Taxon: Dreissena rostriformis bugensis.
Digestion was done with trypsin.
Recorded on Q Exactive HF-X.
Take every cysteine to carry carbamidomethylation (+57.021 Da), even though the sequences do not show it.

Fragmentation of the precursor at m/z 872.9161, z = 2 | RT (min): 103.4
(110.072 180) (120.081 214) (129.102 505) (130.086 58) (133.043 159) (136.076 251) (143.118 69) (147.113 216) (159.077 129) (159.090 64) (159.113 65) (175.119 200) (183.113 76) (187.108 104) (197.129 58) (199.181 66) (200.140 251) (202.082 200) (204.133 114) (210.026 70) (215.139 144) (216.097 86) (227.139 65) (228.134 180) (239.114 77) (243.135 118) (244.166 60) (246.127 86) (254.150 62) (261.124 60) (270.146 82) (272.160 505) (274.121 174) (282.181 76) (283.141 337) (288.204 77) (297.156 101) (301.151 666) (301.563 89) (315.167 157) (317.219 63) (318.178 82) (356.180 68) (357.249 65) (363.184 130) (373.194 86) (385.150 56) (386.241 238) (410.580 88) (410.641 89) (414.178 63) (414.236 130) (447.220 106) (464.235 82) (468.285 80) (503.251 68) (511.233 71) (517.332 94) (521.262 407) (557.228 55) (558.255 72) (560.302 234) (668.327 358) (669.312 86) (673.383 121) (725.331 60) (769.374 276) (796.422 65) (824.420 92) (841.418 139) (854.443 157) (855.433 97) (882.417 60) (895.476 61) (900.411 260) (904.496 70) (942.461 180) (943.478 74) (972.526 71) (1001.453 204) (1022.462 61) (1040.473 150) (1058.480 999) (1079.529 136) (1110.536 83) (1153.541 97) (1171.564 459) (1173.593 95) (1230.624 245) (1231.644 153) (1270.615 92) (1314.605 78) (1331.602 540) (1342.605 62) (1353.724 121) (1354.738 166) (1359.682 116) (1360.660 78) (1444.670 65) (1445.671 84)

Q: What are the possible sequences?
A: VSNICLGTMTFGTTDK (0.99)

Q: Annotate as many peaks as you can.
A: y10 1058.48, b3 301.15, y12 1331.60, y1-H2O 129.10, int. LGT 272.16, y11 1171.56, y5 521.26, y6 668.33, b3-H2O 283.14, y7 769.37, y8 900.41, int. NI-CO 200.14, a4 386.24, y1 147.11, immonium F 120.08, y9 1001.45, int. SN 202.08, int. NI 228.13, int. IC 274.12, immonium C(cam) 133.04, int. SNI 315.17, y10-H2O 1040.47, b4 414.24, y3 363.18, int. GT 159.08, b2 187.11, int. SNI-H2O 297.16, y11-H2O 1153.54, int. IC-CO 246.13, y13 iso1 1445.67, y4 464.24, y5-H2O 503.25, y13 1444.67, a2 159.11, int. LGT-H2O 254.15, y1-NH3 130.09